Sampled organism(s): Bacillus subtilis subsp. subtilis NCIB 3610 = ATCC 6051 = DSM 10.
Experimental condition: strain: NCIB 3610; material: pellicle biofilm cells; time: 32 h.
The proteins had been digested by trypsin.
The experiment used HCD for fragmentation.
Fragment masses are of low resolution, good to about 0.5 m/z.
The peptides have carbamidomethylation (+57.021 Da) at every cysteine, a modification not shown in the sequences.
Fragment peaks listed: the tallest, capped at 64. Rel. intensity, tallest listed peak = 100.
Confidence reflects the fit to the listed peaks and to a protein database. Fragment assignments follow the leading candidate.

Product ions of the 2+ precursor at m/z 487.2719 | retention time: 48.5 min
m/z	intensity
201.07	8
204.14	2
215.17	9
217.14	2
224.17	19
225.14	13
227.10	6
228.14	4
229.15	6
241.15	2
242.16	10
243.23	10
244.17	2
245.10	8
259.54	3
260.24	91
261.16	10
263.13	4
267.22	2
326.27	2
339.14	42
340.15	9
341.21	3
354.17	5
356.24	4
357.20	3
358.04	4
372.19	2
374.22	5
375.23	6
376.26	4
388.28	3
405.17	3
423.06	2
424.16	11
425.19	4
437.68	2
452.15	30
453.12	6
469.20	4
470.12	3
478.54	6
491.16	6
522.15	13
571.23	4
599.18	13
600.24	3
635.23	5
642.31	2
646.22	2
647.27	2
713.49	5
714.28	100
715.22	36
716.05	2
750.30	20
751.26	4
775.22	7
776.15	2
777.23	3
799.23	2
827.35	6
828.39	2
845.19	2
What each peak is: y2 (260.24); y3 (375.23); y4 (522.15); y5 (635.23); b2 (242.16); b3 (339.14); b4 (452.15); b5 (599.18); b6 (714.28); b2-H2O (224.17); a4 (424.16); b4+i (453.12); b5+i (600.24); b6+i (715.22)
Proposed peptide: QID(-18.01)IFDIK
Reliability: 85%
Error: +1.2 ppm
Intensity explained: 63%
Backbone bonds with an ion: 5 of 7
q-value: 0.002
Protein: Immunity protein YqcF (yqcF, P45941)
Taxon: Bacillus subtilis
Precursor neutral mass: 972.529 Da
Residues whose order the peaks leave open: Q1-I2, I7-K8